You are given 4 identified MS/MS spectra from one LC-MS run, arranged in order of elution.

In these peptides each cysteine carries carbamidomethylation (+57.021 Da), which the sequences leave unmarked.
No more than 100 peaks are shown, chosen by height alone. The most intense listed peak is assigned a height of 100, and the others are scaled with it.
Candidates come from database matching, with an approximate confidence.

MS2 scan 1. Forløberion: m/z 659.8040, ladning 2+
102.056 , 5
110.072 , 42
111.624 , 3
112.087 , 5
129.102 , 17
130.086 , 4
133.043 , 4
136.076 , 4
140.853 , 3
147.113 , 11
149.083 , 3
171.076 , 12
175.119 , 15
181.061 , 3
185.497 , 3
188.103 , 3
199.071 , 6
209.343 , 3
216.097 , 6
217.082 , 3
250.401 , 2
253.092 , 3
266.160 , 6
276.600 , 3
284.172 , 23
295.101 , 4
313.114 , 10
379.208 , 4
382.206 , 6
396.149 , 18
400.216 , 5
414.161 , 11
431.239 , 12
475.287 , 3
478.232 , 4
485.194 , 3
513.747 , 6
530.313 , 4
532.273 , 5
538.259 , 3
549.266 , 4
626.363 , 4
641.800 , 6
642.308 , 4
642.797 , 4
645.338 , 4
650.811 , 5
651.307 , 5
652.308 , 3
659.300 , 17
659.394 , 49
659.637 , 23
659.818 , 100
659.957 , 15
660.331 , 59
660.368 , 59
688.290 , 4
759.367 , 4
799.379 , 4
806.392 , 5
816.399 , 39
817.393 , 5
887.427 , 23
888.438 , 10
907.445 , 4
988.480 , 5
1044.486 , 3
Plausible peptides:
#1 ESNTAGNDVFHK (0.99)
PTMs: none; Monoisotopic mass: 1317.5949 Da; Intensity explained: 34%; Precursor neutral mass: 1317.593 Da
Fragment ions: 102.06 is a1; 110.07 is imm H; 129.10 is y1-18; 130.09 is y1-17; 147.11 is y1; 188.10 is int. NT-28; 199.07 is b2-18; 216.10 is int. NT; 217.08 is b2; 266.16 is y2-18; 284.17 is y2; 313.11 is b3-18; 414.16 is b4-18; 431.24 is y3; 485.19 is b5-18; 530.31 is y4; 645.34 is y5; 759.37 is y6; 799.38 is y7-17; 816.40 is y7; 887.43 is y8; 888.44 is y8 13C; 988.48 is y9

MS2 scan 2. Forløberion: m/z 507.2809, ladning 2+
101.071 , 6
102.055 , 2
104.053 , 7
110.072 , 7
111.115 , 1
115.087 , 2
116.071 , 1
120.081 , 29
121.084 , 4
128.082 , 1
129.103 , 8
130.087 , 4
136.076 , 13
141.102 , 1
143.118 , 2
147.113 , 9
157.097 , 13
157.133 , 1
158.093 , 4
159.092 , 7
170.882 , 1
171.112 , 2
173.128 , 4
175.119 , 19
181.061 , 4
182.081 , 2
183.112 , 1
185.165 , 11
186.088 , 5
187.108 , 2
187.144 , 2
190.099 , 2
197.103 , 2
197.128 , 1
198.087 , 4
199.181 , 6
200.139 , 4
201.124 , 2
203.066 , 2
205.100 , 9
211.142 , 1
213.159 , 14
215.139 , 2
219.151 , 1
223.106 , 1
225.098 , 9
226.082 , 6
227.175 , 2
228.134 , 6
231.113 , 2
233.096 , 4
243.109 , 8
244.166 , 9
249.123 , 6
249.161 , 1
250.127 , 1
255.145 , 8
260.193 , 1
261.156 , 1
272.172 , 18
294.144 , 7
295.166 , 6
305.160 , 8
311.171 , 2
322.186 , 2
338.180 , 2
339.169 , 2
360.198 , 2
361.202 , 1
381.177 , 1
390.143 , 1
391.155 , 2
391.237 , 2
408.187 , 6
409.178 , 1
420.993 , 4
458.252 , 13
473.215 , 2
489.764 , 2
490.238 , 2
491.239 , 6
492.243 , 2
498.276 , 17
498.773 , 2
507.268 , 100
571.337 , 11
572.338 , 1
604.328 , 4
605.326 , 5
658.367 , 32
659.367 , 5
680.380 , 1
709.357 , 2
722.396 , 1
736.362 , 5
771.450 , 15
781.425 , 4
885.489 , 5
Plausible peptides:
#1 QNISLWPR (0.99)
PTMs: none; Monoisotopic mass: 1012.5454 Da; Intensity explained: 32%; Precursor neutral mass: 1012.547 Da
Fragment ions: 101.07 is a1; 158.09 is y1-17; 159.09 is imm W; 175.12 is y1; 225.10 is b2-18; 226.08 is b2-17; 243.11 is b2; 255.15 is y2-17; 272.17 is y2; 338.18 is b3-18; 339.17 is b3-17; 458.25 is y3; 498.28 is prec-18^2; 498.77 is prec-18^2 13C; 571.34 is y4; 572.34 is y4 13C; 658.37 is y5; 659.37 is y5 13C; 771.45 is y6; 885.49 is y7

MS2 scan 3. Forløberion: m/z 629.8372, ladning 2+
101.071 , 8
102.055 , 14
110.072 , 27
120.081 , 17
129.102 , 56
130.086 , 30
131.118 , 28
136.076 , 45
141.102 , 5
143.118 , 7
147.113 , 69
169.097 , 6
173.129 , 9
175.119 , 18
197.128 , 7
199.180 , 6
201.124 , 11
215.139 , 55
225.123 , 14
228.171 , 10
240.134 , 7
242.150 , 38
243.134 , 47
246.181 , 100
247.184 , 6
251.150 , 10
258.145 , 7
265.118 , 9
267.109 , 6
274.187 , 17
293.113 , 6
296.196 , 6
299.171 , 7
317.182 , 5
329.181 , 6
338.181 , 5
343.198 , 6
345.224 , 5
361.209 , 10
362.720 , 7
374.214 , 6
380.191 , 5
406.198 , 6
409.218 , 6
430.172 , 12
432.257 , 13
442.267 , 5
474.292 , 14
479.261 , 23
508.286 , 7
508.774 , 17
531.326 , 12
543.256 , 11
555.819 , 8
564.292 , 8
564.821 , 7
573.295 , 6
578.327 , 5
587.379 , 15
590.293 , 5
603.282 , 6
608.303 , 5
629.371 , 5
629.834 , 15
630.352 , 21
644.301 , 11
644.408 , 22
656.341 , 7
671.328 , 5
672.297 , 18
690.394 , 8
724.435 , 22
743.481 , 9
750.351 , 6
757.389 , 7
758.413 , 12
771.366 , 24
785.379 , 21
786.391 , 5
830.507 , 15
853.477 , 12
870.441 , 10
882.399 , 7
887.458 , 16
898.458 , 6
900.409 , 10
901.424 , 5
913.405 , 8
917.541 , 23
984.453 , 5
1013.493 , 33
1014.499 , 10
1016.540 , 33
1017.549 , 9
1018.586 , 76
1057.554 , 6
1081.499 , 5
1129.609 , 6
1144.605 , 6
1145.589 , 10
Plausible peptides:
#1 LEYEHLLDVK (0.99)
PTMs: none; Monoisotopic mass: 1257.6605 Da; Intensity explained: 57%; Precursor neutral mass: 1257.660 Da
Fragment ions: 102.06 is imm E; 110.07 is imm H; 129.10 is y1-18; 130.09 is y1-17; 136.08 is imm Y; 147.11 is y1; 215.14 is a2; 225.12 is b2-18; 228.17 is y2-18; 243.13 is b2; 246.18 is y2; 247.18 is y2 13C; 251.15 is int. HL; 265.12 is int. EY-28; 267.11 is int. EH; 293.11 is int. EY; 343.20 is y3-18; 361.21 is y3; 362.72 is y6^2; 380.19 is int. EHL; 406.20 is b3; 430.17 is int. YEH; 474.29 is y4; 479.26 is int. HLLD; 508.77 is y8^2; 543.26 is int. YEHL; 564.29 is y9-18^2; 573.30 is y9^2; 587.38 is y5; 629.83 is prec^2; 644.30 is a5; 672.30 is b5; 724.44 is y6; 757.39 is a6; 785.38 is b6; 853.48 is y7; 898.46 is b7; 1013.49 is b8; 1014.50 is b8 13C; 1016.54 is y8; 1017.55 is y8 13C; 1145.59 is y9

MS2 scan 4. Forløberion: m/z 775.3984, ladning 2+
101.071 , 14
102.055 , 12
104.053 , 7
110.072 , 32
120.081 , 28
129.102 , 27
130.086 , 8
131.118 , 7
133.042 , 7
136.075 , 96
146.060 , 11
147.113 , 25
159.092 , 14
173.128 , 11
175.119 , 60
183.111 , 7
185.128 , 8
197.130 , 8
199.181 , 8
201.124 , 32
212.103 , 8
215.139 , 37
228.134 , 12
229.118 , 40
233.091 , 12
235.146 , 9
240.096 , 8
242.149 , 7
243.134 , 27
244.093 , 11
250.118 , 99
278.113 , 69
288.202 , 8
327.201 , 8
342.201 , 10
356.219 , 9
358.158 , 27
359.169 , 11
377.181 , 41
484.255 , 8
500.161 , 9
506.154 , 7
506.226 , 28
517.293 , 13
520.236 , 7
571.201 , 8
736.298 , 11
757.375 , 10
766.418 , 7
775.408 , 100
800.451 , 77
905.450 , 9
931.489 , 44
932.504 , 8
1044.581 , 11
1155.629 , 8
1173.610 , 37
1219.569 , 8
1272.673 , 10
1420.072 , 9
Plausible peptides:
#1 NYVEIMPSVAEGIK (0.99)
PTMs: none; Monoisotopic mass: 1548.7858 Da; Intensity explained: 59%; Precursor neutral mass: 1548.782 Da
Fragment ions: 102.06 is imm E; 104.05 is imm M; 129.10 is y1-18; 130.09 is y1-17; 136.08 is imm Y; 147.11 is y1; 201.12 is int. VE-28; 215.14 is int. EI-28; 229.12 is int. VE; 243.13 is int. EI; 250.12 is a2; 278.11 is b2; 342.20 is int. VEI; 359.17 is b3-18; 377.18 is b3; 506.23 is b4; 517.29 is y5; 800.45 is y8; 931.49 is y9; 1044.58 is y10; 1155.63 is y11-18; 1173.61 is y11; 1272.67 is y12

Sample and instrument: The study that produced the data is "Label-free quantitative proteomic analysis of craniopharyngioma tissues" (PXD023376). Material from Homo sapiens was analysed. The sample: material: tumor tissue; clinical group: adamantinomatous craniopharyngioma. Protease: trypsin. Instrument: Q Exactive Plus (fragmentation by HCD).